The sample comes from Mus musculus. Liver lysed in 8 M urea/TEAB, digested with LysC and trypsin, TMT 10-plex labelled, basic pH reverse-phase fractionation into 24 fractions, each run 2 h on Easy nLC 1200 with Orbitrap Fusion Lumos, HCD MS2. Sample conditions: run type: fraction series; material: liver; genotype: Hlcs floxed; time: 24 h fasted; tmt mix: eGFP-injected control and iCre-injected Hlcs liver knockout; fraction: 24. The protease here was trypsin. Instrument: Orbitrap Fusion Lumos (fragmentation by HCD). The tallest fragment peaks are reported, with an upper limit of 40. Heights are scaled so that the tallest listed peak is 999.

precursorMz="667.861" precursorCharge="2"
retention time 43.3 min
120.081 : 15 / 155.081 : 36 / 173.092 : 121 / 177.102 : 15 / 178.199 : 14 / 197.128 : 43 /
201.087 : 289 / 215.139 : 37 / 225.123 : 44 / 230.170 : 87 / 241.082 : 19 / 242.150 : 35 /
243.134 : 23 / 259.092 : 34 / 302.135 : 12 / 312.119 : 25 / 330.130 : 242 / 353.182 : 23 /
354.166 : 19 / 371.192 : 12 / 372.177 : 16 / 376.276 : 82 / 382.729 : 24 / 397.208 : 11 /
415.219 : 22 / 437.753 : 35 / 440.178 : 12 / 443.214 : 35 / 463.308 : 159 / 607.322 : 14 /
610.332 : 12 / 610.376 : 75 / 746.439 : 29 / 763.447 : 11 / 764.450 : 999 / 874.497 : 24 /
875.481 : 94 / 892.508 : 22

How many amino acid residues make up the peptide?
A total of 10 residues.

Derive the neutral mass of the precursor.
1333.707 Da = 2 × (m/z − 1.00728).

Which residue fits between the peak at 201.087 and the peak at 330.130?
The observed gap, 129.043, agrees with the residue mass of glutamate (E), 129.043.

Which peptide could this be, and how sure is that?
- AEELQPGFSK[+229.1629] 99%

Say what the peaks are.
120.081 (imm. F), 155.081 (internal PG), 173.092 (a2), 201.087 (b2), 215.139 (internal EL-CO), 225.123 (internal EL-H2O), 230.170 (cleaved tag), 241.082 (internal EE-H2O), 242.150 (internal LQ), 243.134 (internal EL), 259.092 (internal EE), 302.135 (a3), 312.119 (b3-H2O), 330.130 (b3), 353.182 (internal ELQ-H2O), 354.166 (internal EEL-H2O), 371.192 (internal ELQ), 372.177 (internal EEL), 376.276 (y1), 382.729 (y5²⁺), 415.219 (a4), 437.753 (y6-H2O²⁺), 443.214 (b4), 463.308 (y2), 610.376 (y3), 746.439 (y5-H2O), 764.450 (y5), 874.497 (y6-H2O), 875.481 (y6-NH3), 892.508 (y6)

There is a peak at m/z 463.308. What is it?
That peak, m/z 463.308, is y2: the last 2 residues (SK), charge 1+.